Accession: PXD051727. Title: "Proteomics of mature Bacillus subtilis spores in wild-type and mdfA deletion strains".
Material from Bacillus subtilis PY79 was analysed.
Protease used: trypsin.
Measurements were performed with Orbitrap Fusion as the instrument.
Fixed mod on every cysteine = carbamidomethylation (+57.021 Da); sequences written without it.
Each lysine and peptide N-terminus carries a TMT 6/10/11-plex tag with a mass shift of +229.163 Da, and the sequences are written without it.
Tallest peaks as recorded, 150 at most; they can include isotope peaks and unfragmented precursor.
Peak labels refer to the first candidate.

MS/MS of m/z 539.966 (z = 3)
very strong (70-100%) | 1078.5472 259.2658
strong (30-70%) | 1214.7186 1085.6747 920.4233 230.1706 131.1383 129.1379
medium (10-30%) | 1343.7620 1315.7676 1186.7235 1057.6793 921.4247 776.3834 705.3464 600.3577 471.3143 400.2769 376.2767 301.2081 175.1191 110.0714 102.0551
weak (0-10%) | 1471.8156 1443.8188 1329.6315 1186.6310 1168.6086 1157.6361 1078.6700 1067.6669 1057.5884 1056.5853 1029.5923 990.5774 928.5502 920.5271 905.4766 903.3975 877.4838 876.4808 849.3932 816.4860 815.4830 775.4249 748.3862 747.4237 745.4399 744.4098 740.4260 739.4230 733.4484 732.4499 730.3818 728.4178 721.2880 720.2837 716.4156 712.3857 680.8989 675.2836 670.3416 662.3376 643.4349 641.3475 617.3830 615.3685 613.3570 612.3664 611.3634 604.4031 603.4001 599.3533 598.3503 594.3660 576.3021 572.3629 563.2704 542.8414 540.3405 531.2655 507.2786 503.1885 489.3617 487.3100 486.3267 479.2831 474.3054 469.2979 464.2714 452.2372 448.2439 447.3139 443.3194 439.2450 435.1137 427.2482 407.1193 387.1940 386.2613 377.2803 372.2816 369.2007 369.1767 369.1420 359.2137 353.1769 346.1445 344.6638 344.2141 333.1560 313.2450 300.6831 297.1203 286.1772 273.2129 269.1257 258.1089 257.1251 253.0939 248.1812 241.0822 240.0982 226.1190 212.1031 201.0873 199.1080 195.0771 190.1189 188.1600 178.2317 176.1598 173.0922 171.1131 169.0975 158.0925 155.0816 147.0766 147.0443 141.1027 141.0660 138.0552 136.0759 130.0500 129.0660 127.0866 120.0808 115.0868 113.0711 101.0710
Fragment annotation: 147.0766 = y2 +GA | 301.2081 = b1 +A | 400.2769 = b2 +V | 471.3143 = b3 +A | 600.3577 = b4 +E | 728.4178 = b5 +Q | 1085.6747 = b6 +K | 1214.7186 = b7 +E | 1343.7620 = b8 +E | 1471.8156 = b9 +Q | 129.0660 = y2-18 | 257.1251 = y3-18 | 258.1089 = y3-17 | 1067.6669 = b6-18 | 273.2129 = a1 | 372.2816 = a2 | 443.3194 = a3 | 572.3629 = a4 | 1057.6793 = a6 | 1186.7235 = a7 | 1315.7676 = a8 | 1443.8188 = a9 | 615.3685 = int EQK | 744.4098 = int EQKE | 101.0710 = Q immonium | 102.0551 = E immonium | 230.1706 = cleaved tag | 129.1379 = tag reporter | 131.1383 = tag reporter
Candidate: AVAEQKEEQGA, high, 99%
Mods: only the fixed ones | Formula: C63[13C]8H118N16[15N]2O24 | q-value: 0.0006 | Protein match: Large ribosomal subunit protein uL10 (rplJ, P42923) | Taxon: Bacillus subtilis | Residues whose order the peaks leave open: G10-A11